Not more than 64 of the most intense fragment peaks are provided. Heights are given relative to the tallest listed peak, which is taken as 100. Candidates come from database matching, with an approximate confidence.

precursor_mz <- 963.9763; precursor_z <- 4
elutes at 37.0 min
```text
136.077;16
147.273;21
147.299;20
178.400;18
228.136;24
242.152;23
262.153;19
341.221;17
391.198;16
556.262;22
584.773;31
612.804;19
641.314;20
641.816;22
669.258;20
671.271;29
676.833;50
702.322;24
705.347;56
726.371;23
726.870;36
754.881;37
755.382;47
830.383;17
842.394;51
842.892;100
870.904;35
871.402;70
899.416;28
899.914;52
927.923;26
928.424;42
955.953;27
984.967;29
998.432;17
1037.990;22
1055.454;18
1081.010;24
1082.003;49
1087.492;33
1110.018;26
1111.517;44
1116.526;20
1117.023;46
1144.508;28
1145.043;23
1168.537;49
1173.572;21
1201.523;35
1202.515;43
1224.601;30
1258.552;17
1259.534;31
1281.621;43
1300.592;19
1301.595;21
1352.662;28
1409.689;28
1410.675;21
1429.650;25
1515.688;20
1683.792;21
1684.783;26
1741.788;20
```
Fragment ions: {"y2": 262.153, "y3": 391.198, "y6": 702.322, "y7": 830.383, "y10": 1087.492, "y11": 1201.523, "y12": 1300.592, "y15": 1515.688, "y17": 1683.792, "y17++": 842.394, "y18++": 899.416, "y19++": 955.953, "y21++": 1081.010, "y22++": 1116.526, "b8": 1055.454, "b9": 1168.537, "b9++": 584.773, "b10": 1281.621, "b10++": 641.314, "b11": 1409.689, "b11++": 705.347, "b12++": 754.881, "int GAV": 228.136, "int LQV": 341.221, "imm(Y)": 136.077, "b10++ isotope": 641.816, "b12++ isotope": 755.382, "y17++ isotope": 842.892, "y18++ isotope": 899.914, "y22++ isotope": 1117.023, "y12 isotope": 1301.595, "y17 isotope": 1684.783}
Proposed sequence: LEEEH[Carbamidomethyl]VTC[Carbamidomethyl]LLQVLASYINPASGAVNGEAQSSHESR
Match confidence: 20%
Alternatives: LE[Carbamidomethyl]EEHVTC[Carbamidomethyl]LLQVLASYINPASGAVNGEAQSSHESR - 15%; LEE[Carbamidomethyl]EHVTC[Carbamidomethyl]LLQVLASYINPASGAVNGEAQSSHESR - 15%; LEEE[Carbamidomethyl]HVTC[Carbamidomethyl]LLQVLASYINPASGAVNGEAQSSHESR - 15%
The doubt is over which residue is modified.
Precursor neutral mass: 3851.876 Da

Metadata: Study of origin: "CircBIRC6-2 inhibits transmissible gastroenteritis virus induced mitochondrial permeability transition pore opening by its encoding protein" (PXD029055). Sample source (organism): Sus scrofa domesticus. Porcine IPEC-J2 cells overexpressing Flag-tagged BIRC6-236aa were infected with the virus. Lysates were immunoprecipitated with anti-Flag or control IgG in two replicates to identify interacting proteins, and one run analysed BIRC6-236aa peptides. Cleavage enzyme: trypsin. MS/MS on Orbitrap Fusion Lumos, fragmentation by HCD.